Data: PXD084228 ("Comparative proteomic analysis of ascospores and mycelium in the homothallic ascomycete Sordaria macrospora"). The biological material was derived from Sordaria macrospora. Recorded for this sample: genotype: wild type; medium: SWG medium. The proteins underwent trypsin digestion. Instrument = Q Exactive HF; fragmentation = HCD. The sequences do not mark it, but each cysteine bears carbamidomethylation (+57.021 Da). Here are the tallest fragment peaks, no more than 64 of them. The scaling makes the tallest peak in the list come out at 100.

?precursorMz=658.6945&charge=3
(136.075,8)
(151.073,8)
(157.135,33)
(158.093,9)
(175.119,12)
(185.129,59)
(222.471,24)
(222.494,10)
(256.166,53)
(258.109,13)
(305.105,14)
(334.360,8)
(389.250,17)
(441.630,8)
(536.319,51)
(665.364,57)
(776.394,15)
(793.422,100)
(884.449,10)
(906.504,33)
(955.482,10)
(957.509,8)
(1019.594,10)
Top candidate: ALAVQSQAADLLQEFLTR
Confidence in the match: 99%
Elemental formula: C87H144N24O28 | Intensity explained: 83% | Backbone bonds with an ion: 9 of 17 | Measured neutral mass: 1973.062 Da | Order taken from the database: A1-L2, V4-D10, L16-T17
Matched peaks:
ion	m/z
a2	157.135
y1-NH3	158.093
y1	175.119
b2	185.129
b3	256.166
QE internal	258.109
y3	389.250
y4	536.319
y5	665.364
y6-NH3	776.394
y6	793.422
y7	906.504
b10	955.482
y8	1019.594